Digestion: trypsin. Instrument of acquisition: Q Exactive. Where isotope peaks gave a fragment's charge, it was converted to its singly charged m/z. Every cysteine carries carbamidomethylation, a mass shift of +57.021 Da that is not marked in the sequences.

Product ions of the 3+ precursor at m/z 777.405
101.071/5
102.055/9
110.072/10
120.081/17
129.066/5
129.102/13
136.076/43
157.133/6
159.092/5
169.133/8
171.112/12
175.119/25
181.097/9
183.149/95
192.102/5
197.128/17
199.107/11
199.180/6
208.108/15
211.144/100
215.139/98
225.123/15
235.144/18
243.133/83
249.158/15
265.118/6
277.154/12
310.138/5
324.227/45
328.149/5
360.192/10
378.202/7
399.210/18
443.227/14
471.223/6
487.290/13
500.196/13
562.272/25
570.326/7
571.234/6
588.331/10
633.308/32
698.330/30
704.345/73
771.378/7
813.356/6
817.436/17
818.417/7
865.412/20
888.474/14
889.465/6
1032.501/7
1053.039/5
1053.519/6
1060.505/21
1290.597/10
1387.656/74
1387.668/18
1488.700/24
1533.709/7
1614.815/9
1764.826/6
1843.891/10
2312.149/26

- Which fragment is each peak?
  102.06 [a1] | 110.07 [immonium H] | 136.08 [immonium Y] | 171.11 [internal TP-CO] | 175.12 [y1] | 181.10 [internal TP-H2O] | 183.15 [internal LP-CO] | 199.11 [internal TP] | 211.14 [internal LP] | 215.14 [a2] | 225.12 [b2-H2O] | 243.13 [b2] | 249.16 [internal IY-CO] | 265.12 [internal YT] | 277.15 [internal IY] | 310.14 [internal PTE-H2O] | 324.23 [internal LLP] | 328.15 [internal PTE] | 360.19 [internal IYT-H2O] | 378.20 [internal IYT] | 399.21 [y3] | 487.29 [internal PIIY] | 500.20 [internal PTEGD] | 562.27 [y4] | 571.23 [internal PTEGDA] | 633.31 [y5] | 704.35 [y6] | 817.44 [y7] | 888.47 [y8] | 1060.51 [y10] | 1290.60 [y12] | 1387.66 [y13] | 1488.70 [y14]

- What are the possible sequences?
  ELLPIIYTPTEGDAIAAYSHR
Conf.: 99%

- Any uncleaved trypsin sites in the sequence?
  The peptide contains none.